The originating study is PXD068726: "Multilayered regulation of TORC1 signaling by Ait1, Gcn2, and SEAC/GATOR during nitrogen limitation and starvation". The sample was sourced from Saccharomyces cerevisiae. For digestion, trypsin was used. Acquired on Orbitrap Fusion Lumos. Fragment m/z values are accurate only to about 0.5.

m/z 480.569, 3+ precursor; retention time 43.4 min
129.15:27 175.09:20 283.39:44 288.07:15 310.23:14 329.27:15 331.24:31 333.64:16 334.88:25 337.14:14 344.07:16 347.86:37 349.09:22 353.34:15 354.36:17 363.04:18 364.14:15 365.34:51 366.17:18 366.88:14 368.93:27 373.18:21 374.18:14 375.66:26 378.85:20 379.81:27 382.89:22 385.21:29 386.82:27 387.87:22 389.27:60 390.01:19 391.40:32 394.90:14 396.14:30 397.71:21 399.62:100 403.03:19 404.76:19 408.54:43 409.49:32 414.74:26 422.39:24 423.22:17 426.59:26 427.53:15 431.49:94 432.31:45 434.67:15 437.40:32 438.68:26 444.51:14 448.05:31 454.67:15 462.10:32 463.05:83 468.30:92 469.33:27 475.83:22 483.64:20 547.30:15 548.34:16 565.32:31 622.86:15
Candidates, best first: {"SSRHPET(+79.97)PPPVR": 0.45, "S(+79.97)SRHPETPPPVR": 0.35, "SS(+79.97)RHPETPPPVR": 0.20}
The site of the modification is ambiguous.
Protein's organism: Saccharomyces cerevisiae
Peak identities, assuming the first: {"175.09": "b2 or y1", "283.39": "b5(2+) or y5(2+)", "331.24": "b3", "347.86": "b6(2+)", "389.27": "b7-H3PO4(2+) or y7-H3PO4(2+)", "448.05": "parent-H3PO4(3+)", "468.30": "y4 or b4", "547.30": "b5-H2O or y5-H2O", "548.34": "y5-NH3 or b5-NH3", "565.32": "b5 or y5"}